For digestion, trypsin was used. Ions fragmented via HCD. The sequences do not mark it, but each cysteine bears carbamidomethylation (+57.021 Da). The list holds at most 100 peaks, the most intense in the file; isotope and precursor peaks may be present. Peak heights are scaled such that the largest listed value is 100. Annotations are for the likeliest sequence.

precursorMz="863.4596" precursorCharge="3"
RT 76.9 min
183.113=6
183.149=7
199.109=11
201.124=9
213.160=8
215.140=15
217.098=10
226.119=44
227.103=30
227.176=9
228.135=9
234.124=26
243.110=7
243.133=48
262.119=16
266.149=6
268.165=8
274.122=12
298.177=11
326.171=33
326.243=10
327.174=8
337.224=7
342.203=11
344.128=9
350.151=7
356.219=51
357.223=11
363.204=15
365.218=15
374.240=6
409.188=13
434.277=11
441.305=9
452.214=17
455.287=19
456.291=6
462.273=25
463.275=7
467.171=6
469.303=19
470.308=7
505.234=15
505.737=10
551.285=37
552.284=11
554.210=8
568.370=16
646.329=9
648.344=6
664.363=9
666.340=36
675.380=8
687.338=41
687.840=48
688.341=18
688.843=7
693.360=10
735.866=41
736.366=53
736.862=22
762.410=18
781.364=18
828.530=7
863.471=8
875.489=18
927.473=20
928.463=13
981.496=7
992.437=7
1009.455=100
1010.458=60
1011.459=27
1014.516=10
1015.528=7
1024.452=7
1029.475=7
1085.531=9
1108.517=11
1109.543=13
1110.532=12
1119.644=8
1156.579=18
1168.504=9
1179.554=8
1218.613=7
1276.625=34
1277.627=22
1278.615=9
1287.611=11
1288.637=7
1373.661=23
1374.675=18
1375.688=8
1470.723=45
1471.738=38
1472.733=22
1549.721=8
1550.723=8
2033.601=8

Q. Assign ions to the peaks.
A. 215.140: a2, 243.133: b2, 266.149: internal PPA, 268.165: internal PAV, 326.171: internal PEV, 326.243: internal IIV, 327.174: internal PEV isotope, 344.128: internal PMD, 356.219: b3, 357.223: b3 isotope, 363.204: internal PPPA, 365.218: internal PPAV, 441.305: a4, 452.214: internal PQPE, 455.287: internal EIIV, 456.291: internal EIIV isotope, 462.273: internal PPPAV, 463.275: internal PPPAV isotope, 469.303: b4, 470.308: b4 isotope, 505.234: y8++, 505.737: y8++ isotope, 551.285: internal PQPEV, 552.284: internal PQPEV isotope, 568.370: b5, 666.340: y5, 687.338: y12++, 687.840: y12++ isotope, 688.341: y12++ 2nd isotope, 688.843: y12++ 3rd isotope, 735.866: y13++, 736.366: y13++ isotope, 736.862: y13++ 2nd isotope, 781.364: y6, 992.437: y8-NH3, 1009.455: y8, 1010.458: y8 isotope, 1011.459: y8 2nd isotope, 1108.517: y9, 1179.554: y10, 1276.625: y11, 1277.627: y11 isotope, 1373.661: y12, 1374.675: y12 isotope, 1375.688: y12 2nd isotope, 1470.723: y13, 1471.738: y13 isotope, 1472.733: y13 2nd isotope

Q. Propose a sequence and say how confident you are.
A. LEIIVPQPEVPPPAVPMDYAWAR - 99%
Probably co-isolated: NFFSGFGGQVDFMAASPHGFDGLGK [z=3] - 262.119: b2, 374.240: y4, 409.188: b3, 693.360: y7, 927.473: y9, 1156.579: y12, 1287.611: y13, 1549.721: y15